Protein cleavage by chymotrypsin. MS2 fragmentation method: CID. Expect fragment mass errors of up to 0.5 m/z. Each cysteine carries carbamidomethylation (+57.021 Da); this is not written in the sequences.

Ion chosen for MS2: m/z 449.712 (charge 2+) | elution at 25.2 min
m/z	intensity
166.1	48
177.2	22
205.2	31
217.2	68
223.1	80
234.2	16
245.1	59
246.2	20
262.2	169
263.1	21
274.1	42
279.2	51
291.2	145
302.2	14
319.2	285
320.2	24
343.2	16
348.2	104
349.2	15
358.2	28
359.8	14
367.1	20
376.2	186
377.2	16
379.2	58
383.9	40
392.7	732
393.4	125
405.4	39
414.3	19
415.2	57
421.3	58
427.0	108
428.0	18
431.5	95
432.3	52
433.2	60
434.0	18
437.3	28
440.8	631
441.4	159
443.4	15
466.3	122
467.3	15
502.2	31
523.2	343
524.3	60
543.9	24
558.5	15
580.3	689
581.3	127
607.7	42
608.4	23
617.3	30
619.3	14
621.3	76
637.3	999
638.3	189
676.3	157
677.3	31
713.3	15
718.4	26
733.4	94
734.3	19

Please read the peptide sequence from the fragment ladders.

The precursor at m/z 449.712 with charge 2+ has a neutral mass of 897.409 Da.

y ladder as read from the C-terminus, with water plus a proton (19.018) as the base:
y1 166.1: +147.1 = F
y2 223.1: +57.0 = G
y3 379.2: +156.1 = R
y4 466.3: +87.1 = S
y5 523.2: +56.9 = G
y6 580.3: +57.1 = G
y7 637.3: +57.0 = G
MH+ minus the last y ion: 261.1 = a gap that could be C(+57.02) + T, or F + N, or M(+15.99) + N

Series: b; read from: N-terminus; start: a proton (1.007):
b(n) 262.2: +261.2 = a gap that could be C(+57.02) + T, or F + N, or M(+15.99) + N
b(n) 319.2: +57.0 = G
b(n) 376.2: +57.0 = G
b(n) 433.2: +57.0 = G
b(n) 676.3: +243.1 = a gap that could be D + K/Q, or E + N, or G + W, or R + S
b(n) 733.4: +57.1 = G
From: last b ion; to: whole peptide (MH+ - H2O); difference: 147.0 = F

Together the steps give [gap 261.2]GGGSRGF, with each open stretch written as its mass.

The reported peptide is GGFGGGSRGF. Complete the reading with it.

261.2: GGF, 261.111 by calculation
Peptide mass: 897.409 Da (calculated).

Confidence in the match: 95%
Annotation: 166.1 y1 | 205.2 y2-H2O | 223.1 y2 | 262.2 b3 | 291.2 a4 | 319.2 b4 | 348.2 a5 | 358.2 b5-H2O | 376.2 b5 | 377.2 b5 isotope | 379.2 y3 | 392.7 y8^2 | 415.2 b6-H2O | 421.3 y9^2 | 433.2 b6 | 434.0 b6 isotope | 440.8 p-H2O^2 | 466.3 y4 | 467.3 y4 isotope | 502.2 b7-H2O | 523.2 y5 | 524.3 y5 isotope | 580.3 y6 | 581.3 y6 isotope | 637.3 y7 | 638.3 y7 isotope | 676.3 b8 | 677.3 b8 isotope | 733.4 b9 | 734.3 b9 isotope